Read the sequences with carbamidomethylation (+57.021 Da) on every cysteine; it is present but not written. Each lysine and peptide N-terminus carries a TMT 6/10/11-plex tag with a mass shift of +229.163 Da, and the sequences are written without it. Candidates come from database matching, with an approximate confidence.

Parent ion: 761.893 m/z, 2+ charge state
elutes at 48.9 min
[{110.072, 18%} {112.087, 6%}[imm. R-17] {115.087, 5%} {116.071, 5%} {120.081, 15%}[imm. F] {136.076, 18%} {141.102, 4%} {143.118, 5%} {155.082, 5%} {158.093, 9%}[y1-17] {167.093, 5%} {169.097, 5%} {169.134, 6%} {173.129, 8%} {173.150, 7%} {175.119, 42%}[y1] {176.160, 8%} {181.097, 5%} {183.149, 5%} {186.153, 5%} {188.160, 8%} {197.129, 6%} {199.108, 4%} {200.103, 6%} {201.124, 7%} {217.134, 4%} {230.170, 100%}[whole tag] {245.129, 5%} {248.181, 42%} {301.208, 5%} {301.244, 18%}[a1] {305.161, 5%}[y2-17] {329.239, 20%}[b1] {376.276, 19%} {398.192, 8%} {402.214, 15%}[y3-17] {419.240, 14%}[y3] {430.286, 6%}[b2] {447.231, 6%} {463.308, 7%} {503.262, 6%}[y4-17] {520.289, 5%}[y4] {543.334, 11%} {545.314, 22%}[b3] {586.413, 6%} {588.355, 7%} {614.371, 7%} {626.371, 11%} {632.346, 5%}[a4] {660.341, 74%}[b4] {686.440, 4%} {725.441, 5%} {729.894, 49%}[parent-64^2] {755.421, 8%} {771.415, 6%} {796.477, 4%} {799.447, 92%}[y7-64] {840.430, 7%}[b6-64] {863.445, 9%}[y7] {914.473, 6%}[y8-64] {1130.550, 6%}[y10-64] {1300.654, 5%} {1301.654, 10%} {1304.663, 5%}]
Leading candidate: VTDDPM(ox)VTPFR (0.99)
Elemental formula: C64[13C]4H108N15[15N]O21S | Theoretical neutral mass: 1521.7700 Da | Intensity explained: 62% | Bond coverage: 7 of 10 | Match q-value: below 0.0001 | Stretches of unproven order: P5-V7, P9-F10

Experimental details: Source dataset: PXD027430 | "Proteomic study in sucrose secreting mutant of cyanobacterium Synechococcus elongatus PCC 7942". The sample was obtained from Synechococcus elongatus PCC 7942 = FACHB-805. Protein pellets digested with trypsin in ammonium bicarbonate/trifluoroethanol after TCEP/iodoacetamide; C18 StageTip cleanup; TMT labelling, pooled, SepPak cleanup; nanoLC C18 125 min gradient; Q Exactive HF-X, top-10 HCD. Recorded for this sample: strain: PCC 7942. Digestion of the proteins employed trypsin.